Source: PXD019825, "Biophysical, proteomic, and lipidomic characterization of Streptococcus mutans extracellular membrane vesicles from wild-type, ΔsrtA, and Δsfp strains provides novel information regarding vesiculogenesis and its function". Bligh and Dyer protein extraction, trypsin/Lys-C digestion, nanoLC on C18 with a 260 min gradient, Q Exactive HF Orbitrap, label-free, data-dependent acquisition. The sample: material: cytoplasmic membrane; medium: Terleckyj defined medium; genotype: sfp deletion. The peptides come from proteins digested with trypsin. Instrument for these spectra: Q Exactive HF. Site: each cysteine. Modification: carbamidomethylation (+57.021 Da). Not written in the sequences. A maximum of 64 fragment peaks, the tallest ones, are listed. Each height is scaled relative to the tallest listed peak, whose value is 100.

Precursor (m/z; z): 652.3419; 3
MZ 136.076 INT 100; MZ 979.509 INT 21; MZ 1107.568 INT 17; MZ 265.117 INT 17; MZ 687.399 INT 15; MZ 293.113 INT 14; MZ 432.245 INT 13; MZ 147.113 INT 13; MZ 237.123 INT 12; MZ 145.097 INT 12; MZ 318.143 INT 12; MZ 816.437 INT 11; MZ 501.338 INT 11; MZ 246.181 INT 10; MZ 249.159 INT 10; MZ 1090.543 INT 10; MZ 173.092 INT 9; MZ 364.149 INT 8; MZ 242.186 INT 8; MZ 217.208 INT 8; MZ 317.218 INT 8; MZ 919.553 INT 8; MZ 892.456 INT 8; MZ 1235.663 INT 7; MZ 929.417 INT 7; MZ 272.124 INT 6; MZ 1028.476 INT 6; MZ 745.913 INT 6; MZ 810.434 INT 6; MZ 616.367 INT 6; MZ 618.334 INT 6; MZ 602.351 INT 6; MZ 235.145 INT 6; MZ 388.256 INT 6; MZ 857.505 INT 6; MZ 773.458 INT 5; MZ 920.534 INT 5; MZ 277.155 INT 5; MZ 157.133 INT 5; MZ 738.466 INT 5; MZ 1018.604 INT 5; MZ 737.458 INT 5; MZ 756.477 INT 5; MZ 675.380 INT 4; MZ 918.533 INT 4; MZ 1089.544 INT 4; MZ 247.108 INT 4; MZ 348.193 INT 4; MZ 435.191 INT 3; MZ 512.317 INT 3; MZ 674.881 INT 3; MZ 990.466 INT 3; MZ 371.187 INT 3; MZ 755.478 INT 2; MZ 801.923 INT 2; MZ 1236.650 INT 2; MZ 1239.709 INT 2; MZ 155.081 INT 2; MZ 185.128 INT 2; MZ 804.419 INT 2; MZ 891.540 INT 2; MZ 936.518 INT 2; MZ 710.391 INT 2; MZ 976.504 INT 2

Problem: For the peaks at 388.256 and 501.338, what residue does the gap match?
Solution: They sit 113.082 apart, and that matches leucine or isoleucine (L/I) (residue mass 113.084).

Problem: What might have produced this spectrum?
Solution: ATYEAALKQYEADLAAVK (confidence 99%)

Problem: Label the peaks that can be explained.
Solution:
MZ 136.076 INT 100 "Imm-Y"; MZ 979.509 INT 21 "y9+"; MZ 1107.568 INT 17 "y10+"; MZ 265.117 INT 17 "int(TY)"; MZ 687.399 INT 15 "y7+"; MZ 293.113 INT 14 "int(YE)"; MZ 432.245 INT 13 "?"; MZ 147.113 INT 13 "y1+"; MZ 237.123 INT 12 "int(TY-CO)"; MZ 145.097 INT 12 "a2+"; MZ 318.143 INT 12 "b3-H2O+"; MZ 816.437 INT 11 "y8+"; MZ 501.338 INT 11 "y5+"; MZ 246.181 INT 10 "y2+"; MZ 249.159 INT 10 "?"; MZ 1090.543 INT 10 "y10-NH3+"; MZ 173.092 INT 9 "b2+"; MZ 364.149 INT 8 "int(YEA)"; MZ 242.186 INT 8 "int(LK)"; MZ 217.208 INT 8 "?"; MZ 317.218 INT 8 "y3+"; MZ 919.553 INT 8 "?"; MZ 892.456 INT 8 "?"; MZ 1235.663 INT 7 "y11+"; MZ 929.417 INT 7 "?"; MZ 272.124 INT 6 "int(EAA)"; MZ 1028.476 INT 6 "?"; MZ 745.913 INT 6 "y14++"; MZ 810.434 INT 6 "y15++"; MZ 616.367 INT 6 "y6+"; MZ 618.334 INT 6 "y11++"; MZ 602.351 INT 6 "?"; MZ 235.145 INT 6 "?"; MZ 388.256 INT 6 "y4+"; MZ 857.505 INT 6 "?"; MZ 773.458 INT 5 "?"; MZ 920.534 INT 5 "?"; MZ 277.155 INT 5 "?"; MZ 157.133 INT 5 "int(AL-CO)"; MZ 738.466 INT 5 "?"; MZ 1018.604 INT 5 "?"; MZ 737.458 INT 5 "?"; MZ 756.477 INT 5 "?"; MZ 675.380 INT 4 "y12++ isotope"; MZ 918.533 INT 4 "?"; MZ 1089.544 INT 4 "y10-H2O+"; MZ 247.108 INT 4 "int(TY-H2O)"; MZ 348.193 INT 4 "?"; MZ 435.191 INT 3 "?"; MZ 512.317 INT 3 "?"; MZ 674.881 INT 3 "y12++"; MZ 990.466 INT 3 "?"; MZ 371.187 INT 3 "?"; MZ 755.478 INT 2 "?"; MZ 801.923 INT 2 "y15-NH3++"; MZ 1236.650 INT 2 "?"; MZ 1239.709 INT 2 "?"; MZ 155.081 INT 2 "b2-H2O+"; MZ 185.128 INT 2 "int(AL)"; MZ 804.419 INT 2 "?"; MZ 891.540 INT 2 "?"; MZ 936.518 INT 2 "?"; MZ 710.391 INT 2 "y13++"; MZ 976.504 INT 2 "b9+"
Likely co-fragmented peptide: RVVVSLTYVYGIGLPTSK, charge 3, m/z 651.38; its peaks: y4+ = 432.245, y6+ = 602.351, b7+ = 755.478, b8+ = 918.533